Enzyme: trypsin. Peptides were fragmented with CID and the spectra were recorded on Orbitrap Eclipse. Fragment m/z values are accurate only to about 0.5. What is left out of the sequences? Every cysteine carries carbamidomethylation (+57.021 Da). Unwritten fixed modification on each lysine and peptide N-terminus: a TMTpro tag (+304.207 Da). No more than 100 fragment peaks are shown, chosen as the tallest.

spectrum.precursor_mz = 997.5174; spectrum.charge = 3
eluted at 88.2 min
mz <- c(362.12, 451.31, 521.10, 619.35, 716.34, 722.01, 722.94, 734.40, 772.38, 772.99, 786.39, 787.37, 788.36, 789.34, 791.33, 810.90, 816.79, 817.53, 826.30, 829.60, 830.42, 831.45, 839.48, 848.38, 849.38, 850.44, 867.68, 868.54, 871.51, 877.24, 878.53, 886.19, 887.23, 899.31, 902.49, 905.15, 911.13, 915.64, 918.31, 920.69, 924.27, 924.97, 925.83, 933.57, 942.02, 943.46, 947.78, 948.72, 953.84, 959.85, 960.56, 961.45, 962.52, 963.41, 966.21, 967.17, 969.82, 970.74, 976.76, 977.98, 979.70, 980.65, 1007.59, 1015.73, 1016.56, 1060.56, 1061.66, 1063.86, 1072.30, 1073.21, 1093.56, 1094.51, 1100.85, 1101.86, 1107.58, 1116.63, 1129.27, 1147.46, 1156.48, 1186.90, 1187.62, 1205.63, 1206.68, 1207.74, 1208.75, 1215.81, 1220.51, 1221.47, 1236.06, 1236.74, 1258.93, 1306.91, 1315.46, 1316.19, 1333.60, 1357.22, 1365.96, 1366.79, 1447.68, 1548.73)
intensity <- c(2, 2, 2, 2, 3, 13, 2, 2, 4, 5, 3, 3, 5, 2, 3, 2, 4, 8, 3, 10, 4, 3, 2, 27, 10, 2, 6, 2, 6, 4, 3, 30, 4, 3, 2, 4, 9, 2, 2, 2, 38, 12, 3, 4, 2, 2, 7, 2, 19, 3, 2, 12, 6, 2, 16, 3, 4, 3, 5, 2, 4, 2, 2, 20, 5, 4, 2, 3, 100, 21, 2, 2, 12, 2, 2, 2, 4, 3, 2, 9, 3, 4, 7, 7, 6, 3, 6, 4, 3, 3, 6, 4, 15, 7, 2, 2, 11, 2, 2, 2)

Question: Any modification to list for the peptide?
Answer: The answer is no.

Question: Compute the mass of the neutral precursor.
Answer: Subtract 1.00728 from the m/z and multiply the result by 3: 2989.530 Da.

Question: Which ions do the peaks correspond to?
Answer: 791.33 y9 | 848.38 y10 | 961.45 y11 | 1060.56 y12 | 1220.51 y13 | 1333.60 y14 | 1447.68 y15 | 1548.73 y16 | 722.01 b11(2+) | 829.60 b13(2+) | 886.19 b14(2+) | 966.21 b15(2+) | 1015.73 b16(2+) | 1072.30 b17(2+) | 1100.85 b18(2+) | 1129.27 b19(2+) | 1186.90 b20(2+) | 1315.46 b23(2+) | 1365.96 b24(2+) | 716.34 y8-H2O | 849.38 y10 isotope | 962.52 y11 isotope | 1061.66 y12 isotope | 1221.47 y13 isotope

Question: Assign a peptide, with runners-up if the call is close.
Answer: AAAYNLVQHGITNLCVIGGDGSLTGAN (almost certain, 99%)

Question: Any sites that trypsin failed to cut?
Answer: There are none.

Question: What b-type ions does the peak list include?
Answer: b11, b13, b14, b15, b16, b17, b18, b19, b20, b23 and b24.